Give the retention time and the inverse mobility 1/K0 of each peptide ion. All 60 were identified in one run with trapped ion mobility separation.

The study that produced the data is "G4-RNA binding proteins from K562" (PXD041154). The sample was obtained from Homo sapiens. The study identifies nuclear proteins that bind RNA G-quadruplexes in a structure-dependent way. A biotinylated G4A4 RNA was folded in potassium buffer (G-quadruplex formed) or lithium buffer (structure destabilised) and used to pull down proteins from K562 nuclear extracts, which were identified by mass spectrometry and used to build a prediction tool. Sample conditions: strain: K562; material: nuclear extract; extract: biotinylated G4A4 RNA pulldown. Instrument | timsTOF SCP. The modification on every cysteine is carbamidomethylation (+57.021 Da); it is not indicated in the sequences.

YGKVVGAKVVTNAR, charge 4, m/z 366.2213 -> 1/K0 0.750, RT 11.2 min
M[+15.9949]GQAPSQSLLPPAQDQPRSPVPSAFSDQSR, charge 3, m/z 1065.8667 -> 1/K0 1.031, RT 26.0 min
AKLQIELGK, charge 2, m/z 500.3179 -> 1/K0 0.823, RT 18.2 min
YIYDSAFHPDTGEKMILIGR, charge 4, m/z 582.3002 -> 1/K0 0.891, RT 30.1 min
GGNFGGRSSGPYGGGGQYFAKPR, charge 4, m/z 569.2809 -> 1/K0 0.880, RT 17.7 min
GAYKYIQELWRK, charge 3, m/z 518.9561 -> 1/K0 0.780, RT 27.1 min
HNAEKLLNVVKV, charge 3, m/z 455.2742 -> 1/K0 0.737, RT 20.5 min
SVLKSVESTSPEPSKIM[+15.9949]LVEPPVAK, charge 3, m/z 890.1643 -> 1/K0 1.045, RT 24.6 min
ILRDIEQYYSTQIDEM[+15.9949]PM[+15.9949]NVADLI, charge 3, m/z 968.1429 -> 1/K0 0.986, RT 41.6 min
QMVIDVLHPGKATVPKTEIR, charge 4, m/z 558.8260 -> 1/K0 0.874, RT 22.6 min
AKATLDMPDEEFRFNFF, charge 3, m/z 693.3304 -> 1/K0 0.847, RT 41.3 min
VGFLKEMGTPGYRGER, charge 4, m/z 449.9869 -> 1/K0 0.777, RT 20.6 min
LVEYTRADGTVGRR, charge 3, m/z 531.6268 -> 1/K0 0.837, RT 12.5 min
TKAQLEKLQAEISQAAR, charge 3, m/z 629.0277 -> 1/K0 0.875, RT 25.5 min
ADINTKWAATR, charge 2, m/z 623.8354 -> 1/K0 0.923, RT 16.6 min
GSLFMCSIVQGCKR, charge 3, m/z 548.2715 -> 1/K0 0.815, RT 26.5 min
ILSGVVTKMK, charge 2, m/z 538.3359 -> 1/K0 0.892, RT 17.1 min
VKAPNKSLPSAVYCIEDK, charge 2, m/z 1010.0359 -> 1/K0 1.156, RT 20.1 min
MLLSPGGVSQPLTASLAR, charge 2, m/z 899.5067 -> 1/K0 1.113, RT 32.8 min
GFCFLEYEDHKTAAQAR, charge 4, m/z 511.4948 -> 1/K0 0.799, RT 24.1 min
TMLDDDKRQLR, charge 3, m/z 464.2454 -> 1/K0 0.779, RT 13.4 min
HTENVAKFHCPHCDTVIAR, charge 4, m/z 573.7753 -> 1/K0 0.880, RT 13.2 min
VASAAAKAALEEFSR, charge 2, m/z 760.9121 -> 1/K0 1.074, RT 25.4 min
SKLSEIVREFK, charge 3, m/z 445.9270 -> 1/K0 0.760, RT 25.2 min
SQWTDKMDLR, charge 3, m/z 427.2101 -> 1/K0 0.721, RT 20.8 min
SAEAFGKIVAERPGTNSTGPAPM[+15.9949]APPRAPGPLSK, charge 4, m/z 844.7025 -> 1/K0 1.021, RT 21.1 min
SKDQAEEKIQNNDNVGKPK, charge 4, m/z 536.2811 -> 1/K0 0.802, RT 8.4 min
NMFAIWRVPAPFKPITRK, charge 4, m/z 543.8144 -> 1/K0 0.780, RT 31.9 min
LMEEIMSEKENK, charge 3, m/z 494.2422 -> 1/K0 0.795, RT 18.6 min
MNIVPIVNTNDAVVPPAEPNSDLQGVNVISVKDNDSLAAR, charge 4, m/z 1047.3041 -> 1/K0 1.189, RT 35.2 min
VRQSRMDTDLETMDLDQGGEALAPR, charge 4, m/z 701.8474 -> 1/K0 0.960, RT 25.9 min
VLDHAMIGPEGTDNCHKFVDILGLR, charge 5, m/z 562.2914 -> 1/K0 0.896, RT 30.9 min
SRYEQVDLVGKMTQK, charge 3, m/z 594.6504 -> 1/K0 0.870, RT 19.4 min
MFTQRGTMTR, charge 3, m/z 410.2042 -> 1/K0 0.717, RT 12.6 min
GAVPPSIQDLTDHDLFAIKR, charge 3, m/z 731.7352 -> 1/K0 0.968, RT 32.6 min
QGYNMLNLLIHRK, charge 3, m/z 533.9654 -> 1/K0 0.782, RT 30.3 min
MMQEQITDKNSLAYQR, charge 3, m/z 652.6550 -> 1/K0 0.883, RT 18.7 min
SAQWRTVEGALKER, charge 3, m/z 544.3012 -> 1/K0 0.844, RT 19.9 min
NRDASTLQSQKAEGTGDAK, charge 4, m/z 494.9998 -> 1/K0 0.781, RT 7.6 min
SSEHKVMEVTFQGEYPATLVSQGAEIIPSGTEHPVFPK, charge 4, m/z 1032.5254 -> 1/K0 1.197, RT 33.9 min
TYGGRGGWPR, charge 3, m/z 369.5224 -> 1/K0 0.681, RT 14.3 min
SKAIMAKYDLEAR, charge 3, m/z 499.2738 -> 1/K0 0.828, RT 16.6 min
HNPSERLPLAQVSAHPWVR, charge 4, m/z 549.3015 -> 1/K0 0.860, RT 22.8 min
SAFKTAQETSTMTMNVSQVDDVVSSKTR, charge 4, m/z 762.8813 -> 1/K0 0.993, RT 26.2 min
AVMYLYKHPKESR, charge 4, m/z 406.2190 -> 1/K0 0.690, RT 12.3 min
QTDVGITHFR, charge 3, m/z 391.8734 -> 1/K0 0.725, RT 16.9 min
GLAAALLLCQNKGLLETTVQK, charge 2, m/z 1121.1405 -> 1/K0 1.296, RT 34.4 min
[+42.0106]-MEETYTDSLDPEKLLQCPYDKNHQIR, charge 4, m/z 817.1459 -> 1/K0 1.027, RT 33.9 min
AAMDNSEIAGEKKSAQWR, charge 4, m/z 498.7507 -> 1/K0 0.806, RT 15.3 min
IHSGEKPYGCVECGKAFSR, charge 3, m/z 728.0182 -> 1/K0 0.947, RT 13.7 min
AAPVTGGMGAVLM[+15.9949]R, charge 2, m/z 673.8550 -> 1/K0 0.993, RT 23.4 min
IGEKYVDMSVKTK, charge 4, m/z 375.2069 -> 1/K0 0.742, RT 16.1 min
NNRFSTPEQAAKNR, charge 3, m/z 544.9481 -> 1/K0 0.827, RT 10.3 min
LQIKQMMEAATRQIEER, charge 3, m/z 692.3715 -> 1/K0 0.962, RT 33.1 min
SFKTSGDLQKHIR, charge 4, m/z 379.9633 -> 1/K0 0.696, RT 11.6 min
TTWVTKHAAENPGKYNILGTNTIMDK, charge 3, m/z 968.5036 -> 1/K0 1.060, RT 24.0 min
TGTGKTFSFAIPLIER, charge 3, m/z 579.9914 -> 1/K0 0.807, RT 34.6 min
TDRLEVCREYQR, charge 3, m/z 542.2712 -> 1/K0 0.802, RT 13.6 min
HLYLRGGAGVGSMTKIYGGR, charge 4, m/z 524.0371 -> 1/K0 0.867, RT 20.1 min
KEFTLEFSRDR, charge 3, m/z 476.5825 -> 1/K0 0.741, RT 20.6 min